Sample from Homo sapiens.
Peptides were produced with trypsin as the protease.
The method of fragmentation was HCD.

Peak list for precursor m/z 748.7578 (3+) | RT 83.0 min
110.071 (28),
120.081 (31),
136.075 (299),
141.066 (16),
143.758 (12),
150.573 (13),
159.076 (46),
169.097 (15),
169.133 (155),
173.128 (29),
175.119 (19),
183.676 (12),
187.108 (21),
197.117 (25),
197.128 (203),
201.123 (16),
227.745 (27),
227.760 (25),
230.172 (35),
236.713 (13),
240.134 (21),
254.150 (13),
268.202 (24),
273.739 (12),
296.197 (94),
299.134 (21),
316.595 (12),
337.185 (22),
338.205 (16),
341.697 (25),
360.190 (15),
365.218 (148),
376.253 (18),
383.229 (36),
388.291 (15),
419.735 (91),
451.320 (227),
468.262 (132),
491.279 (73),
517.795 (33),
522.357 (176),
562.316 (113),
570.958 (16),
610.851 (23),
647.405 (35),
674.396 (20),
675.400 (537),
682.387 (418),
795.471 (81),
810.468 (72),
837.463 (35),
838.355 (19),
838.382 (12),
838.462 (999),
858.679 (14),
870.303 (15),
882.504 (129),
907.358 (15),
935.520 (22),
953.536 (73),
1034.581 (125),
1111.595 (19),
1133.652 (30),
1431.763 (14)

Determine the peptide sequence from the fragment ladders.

A precursor at m/z 748.7578 with charge 3+ means a neutral mass of 2243.252 Da.

The y series goes from the C-terminus, and its starting value is water plus a proton (19.018):
y1 451.320: +432.302 = K(+304.21)
y2 522.357: +71.037 = A
y3 682.387: +160.030 = C(+57.02)
y4 795.471: +113.084 = L/I
y5 882.504: +87.033 = S
y6 953.536: +71.032 = A
From the final y ion to the whole peptide (MH+): 1290.72 = a stretch of undetermined residues

The b ladder begins at 1.007 (a proton) and is read from the N-terminus:
b1 376.253: +375.246 = A with the terminal +304.21
b2 491.279: +115.026 = D
b3 562.316: +71.037 = A
b4 675.400: +113.084 = L/I
b5 838.462: +163.062 = Y
b6 935.520: +97.058 = P
b7 1034.581: +99.061 = V
b8 1133.652: +99.071 = V

Across the two ladders, b 1133.652 to the complement of y 953.536: 158.08 = a gap consistent with A + S, or G + T

Putting the steps together: [+304.2071]-ADALYPVV[158.08]ASLC[+57.0215]AK[+304.2071]. This is not a full sequence. Each L may be isoleucine.

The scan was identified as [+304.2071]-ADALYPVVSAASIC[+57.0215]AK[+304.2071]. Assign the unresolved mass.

158.08: SA, 158.069 by calculation
Calculated mass 2243.248 Da; observed 2243.252 Da.

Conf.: 99%
Annotated peaks: 451.320: y1; 522.357: y2; 682.387: y3; 341.697: y3 2+; 795.471: y4; 882.504: y5; 953.536: y6; 376.253: b1; 491.279: b2; 562.316: b3; 675.400: b4; 838.462: b5; 935.520: b6; 1034.581: b7; 1133.652: b8; 647.405: a4; 810.468: a5; 141.066: SA-H2O internal; 159.076: SA internal; 169.097: VS-H2O internal; 169.133: PV-CO internal; 173.128: SI-CO internal; 187.108: VS internal; 197.128: PV internal; 201.123: SI internal; 296.197: PVV internal; 360.190: YPV internal; 383.229: PVVS internal; 136.075: imm(Y)